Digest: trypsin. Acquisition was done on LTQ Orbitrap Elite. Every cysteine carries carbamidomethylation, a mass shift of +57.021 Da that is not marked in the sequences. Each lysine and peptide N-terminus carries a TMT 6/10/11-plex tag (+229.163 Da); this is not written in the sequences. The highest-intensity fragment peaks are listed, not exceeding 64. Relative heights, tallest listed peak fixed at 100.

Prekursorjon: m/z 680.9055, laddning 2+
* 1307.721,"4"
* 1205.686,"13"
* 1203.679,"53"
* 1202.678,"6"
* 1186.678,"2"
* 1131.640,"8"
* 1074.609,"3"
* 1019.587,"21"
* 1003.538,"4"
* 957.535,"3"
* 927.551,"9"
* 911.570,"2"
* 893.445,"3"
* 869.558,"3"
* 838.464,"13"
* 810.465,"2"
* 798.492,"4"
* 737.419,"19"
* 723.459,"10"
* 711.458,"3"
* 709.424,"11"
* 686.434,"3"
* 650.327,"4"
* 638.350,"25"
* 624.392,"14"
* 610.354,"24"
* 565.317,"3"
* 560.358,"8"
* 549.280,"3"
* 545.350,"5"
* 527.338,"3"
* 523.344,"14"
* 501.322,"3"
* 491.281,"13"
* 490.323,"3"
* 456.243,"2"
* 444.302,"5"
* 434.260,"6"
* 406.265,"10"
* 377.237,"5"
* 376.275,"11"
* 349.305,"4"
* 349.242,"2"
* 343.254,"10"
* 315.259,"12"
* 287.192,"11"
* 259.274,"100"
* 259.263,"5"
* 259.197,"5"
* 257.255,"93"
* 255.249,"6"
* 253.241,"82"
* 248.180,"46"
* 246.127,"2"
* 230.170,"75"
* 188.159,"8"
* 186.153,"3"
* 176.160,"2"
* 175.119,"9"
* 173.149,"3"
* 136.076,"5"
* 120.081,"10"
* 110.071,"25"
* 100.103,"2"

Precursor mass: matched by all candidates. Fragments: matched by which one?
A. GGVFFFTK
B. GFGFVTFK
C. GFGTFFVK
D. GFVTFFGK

Pick B, GFGFVTFK. In terms of matched b and y ions, the counts are 5 for A, 12 for B, 6 for C and 5 for D.

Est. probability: 99%
Fragment assignments: 376.275 -> y1, 523.344 -> y2, 624.392 -> y3, 723.459 -> y4, 927.551 -> y6, 1074.609 -> y7, 287.192 -> b1, 434.260 -> b2, 491.281 -> b3, 638.350 -> b4, 737.419 -> b5, 838.464 -> b6, 259.197 -> a1, 406.265 -> a2, 610.354 -> a4, 709.424 -> a5, 120.081 -> F immonium, 230.170 -> whole tag
Probable co-eluting peptide: LPTVASIIYR [z=2] - 175.119 -> y1, 711.458 -> b5, 798.492 -> b6, 911.570 -> b7, 1019.587 -> y9